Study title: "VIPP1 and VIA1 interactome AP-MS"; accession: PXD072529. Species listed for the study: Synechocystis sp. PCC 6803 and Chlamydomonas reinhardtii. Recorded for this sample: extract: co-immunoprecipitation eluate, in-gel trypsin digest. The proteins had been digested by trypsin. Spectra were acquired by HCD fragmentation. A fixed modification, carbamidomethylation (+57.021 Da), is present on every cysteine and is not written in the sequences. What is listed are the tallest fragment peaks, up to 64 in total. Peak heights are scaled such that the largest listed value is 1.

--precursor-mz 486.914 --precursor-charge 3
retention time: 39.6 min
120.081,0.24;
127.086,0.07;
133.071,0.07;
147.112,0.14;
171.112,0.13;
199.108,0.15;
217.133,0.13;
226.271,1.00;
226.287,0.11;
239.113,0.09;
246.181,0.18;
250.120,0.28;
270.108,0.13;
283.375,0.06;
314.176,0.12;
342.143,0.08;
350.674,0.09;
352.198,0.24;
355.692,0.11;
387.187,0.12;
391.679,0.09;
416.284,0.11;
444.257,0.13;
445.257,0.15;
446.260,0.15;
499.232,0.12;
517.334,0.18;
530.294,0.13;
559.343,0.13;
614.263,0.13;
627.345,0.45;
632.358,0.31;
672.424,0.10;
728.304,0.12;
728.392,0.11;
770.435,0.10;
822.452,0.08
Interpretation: HTIM[+15.9949]DNVDTAVVK
Match probability: 99%
Elemental formula: C61H103N17O22S; Explained intensity: 33%; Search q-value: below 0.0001; From protein: Uncharacterized protein (CHLRE_09g405050v5, A0A2K3DCJ3); Position in protein: 82-94; Taxon: Chlamydomonas reinhardtii; Order taken from the database: H1-T2, A10-V11
What each peak is: 147.112 = y1; 246.181 = y2; 416.284 = y4; 517.334 = y5; 632.358 = y6; 239.113 = b2; 352.198 = b3; 499.232 = b4; 250.120 = b4²⁺; 614.263 = b5; 728.304 = b6; 387.187 = VDTA internal